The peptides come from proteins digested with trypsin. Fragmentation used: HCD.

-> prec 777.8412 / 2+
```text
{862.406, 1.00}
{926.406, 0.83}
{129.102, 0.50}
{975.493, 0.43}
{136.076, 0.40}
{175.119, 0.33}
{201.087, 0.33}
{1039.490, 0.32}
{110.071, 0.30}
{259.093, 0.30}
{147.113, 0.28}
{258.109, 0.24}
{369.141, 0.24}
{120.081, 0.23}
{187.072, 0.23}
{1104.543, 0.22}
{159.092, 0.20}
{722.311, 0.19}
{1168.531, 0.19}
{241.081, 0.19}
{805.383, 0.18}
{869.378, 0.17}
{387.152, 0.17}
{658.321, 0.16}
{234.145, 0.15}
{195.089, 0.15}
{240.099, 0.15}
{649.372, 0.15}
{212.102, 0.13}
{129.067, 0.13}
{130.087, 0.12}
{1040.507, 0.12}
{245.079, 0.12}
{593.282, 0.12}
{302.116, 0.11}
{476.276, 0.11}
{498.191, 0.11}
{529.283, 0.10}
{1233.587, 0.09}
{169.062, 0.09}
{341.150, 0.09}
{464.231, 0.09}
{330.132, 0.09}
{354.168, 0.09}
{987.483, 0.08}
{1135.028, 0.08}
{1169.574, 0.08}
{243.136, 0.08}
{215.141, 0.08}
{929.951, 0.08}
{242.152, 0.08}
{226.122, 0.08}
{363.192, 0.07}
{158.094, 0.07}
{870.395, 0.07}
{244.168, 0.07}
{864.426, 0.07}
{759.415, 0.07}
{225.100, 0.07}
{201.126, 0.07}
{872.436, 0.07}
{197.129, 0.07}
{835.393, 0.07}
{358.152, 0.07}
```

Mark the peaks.
immonium F (120.08), y1-NH3 (158.09), b2-H2O (169.06), y1 (175.12), b2 (187.07), b3-H2O (240.10), b3 (258.11), AEE internal (330.13), b4-H2O (369.14), b4 (387.15), y4 (464.23), y6-CH4SO (658.32), y6 (722.31), y7-CH4SO (805.38), y8-CH4SO (862.41), y7 (869.38), y8 (926.41), y9-CH4SO (975.49), y9 (1039.49), y10 (1168.53)

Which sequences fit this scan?
EGAEELGFEEM(ox)AAR
Assignment confidence: very strong
Lower-ranked matches: none

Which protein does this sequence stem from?
ArsA/GET3 Anion-transporting ATPase-like domain-containing protein (LOC123128381, A0A3B6NTT9), residues 54 to 67.